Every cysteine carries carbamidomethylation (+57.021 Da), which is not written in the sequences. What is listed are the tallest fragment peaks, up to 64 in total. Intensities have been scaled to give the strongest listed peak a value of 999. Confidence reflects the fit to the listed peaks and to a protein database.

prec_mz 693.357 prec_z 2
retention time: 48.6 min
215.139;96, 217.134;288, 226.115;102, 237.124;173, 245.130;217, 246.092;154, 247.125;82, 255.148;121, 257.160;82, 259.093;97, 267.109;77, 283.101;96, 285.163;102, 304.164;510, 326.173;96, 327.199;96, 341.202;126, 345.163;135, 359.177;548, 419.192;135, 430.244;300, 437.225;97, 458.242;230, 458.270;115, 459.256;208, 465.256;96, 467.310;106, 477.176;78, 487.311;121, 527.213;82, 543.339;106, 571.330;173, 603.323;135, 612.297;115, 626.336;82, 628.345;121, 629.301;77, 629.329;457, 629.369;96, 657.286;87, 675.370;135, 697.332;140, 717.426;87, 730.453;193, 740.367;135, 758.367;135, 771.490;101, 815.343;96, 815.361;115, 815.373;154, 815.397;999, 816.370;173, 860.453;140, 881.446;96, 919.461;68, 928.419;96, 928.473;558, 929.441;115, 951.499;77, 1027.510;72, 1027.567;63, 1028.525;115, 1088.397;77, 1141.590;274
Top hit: IMNVIGEPIDER
Confidence: 0.99
Modifications: none
Chemical formula: C59H100N16O20S
Explained intensity: 52%
Measured neutral mass: 1384.699 Da
Marked peaks: 217.13 a(2); 245.13 b(2); 246.09 int MN; 304.16 y(2); 326.17 int PID; 345.16 int MNV; 359.18 b(3); 419.19 y(3); 458.24 b(4); 543.34 a(5); 571.33 b(5); 612.30 y(5)-NH3; 628.35 b(6); 629.33 y(5); 740.37 b(7)-NH3; 758.37 y(6); 815.40 y(7); 928.47 y(8); 1027.57 y(9); 1141.59 y(10)

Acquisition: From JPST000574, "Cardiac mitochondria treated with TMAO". Sample origin: Mus musculus. Cardiac mitochondrial fractions; SDS-PAGE lanes cut into 7 sections, in-gel trypsin digestion; nano-LC (ChromeXP C18 chip, trap and elute, 40 min gradient) coupled to TripleTOF 5600+ via nano-ESI, duplicate injections. Experimental condition: run type: fraction series; material: cardiac mitochondria; extract: SDS-PAGE in-gel tryptic digest. Digested with trypsin. Data were collected on TripleTOF 5600.